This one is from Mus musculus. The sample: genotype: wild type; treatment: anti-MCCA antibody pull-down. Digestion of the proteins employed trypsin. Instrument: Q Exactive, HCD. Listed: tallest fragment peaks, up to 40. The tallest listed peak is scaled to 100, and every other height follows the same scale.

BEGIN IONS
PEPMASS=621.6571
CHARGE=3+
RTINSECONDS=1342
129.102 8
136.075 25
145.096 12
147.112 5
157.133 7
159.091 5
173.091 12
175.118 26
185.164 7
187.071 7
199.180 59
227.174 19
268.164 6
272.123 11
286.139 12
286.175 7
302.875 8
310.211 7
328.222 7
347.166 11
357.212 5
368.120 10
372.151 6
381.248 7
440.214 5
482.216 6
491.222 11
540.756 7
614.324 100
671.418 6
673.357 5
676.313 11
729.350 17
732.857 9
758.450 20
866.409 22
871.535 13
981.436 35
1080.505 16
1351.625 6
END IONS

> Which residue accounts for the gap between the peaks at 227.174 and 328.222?
A difference of 101.048 is observed; it matches threonine (T), residue mass 101.048.

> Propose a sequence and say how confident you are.
LITAIGDVVN[Deamidated]HDPAVGDR (near certain)

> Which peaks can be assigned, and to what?
175.12 (y1); 347.17 (y3); 614.32 (y6); 729.35 (y7); 866.41 (y8); 981.44 (y9); 491.22 (y9²⁺); 1080.51 (y10); 540.76 (y10²⁺); 1351.63 (y13); 676.31 (y13²⁺); 732.86 (y14²⁺); 227.17 (b2); 328.22 (b3); 482.22 (y9-H2O²⁺); 310.21 (b3-H2O); 381.25 (b4-H2O); 199.18 (a2); 145.10 (internal TA-CO); 173.09 (internal TA); 268.16 (internal PAV); 272.12 (internal GDV); 286.14 (internal IGD); 286.18 (internal ITA); 368.12 (internal N[Deamidated]HD); 440.21 (internal PAVGD)

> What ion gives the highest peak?
m/z 614.324, ion y6, the last 6 residues (PAVGDR), charge 1+.

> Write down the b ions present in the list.
b2 and b3.

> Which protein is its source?
Glycogen phosphorylase, muscle form (Pygm, Q9WUB3), residues 623 to 640.

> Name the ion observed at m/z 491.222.
At m/z 491.222: y9²⁺, corresponding to the last 9 residues (NHDPAVGDR), charge 2+.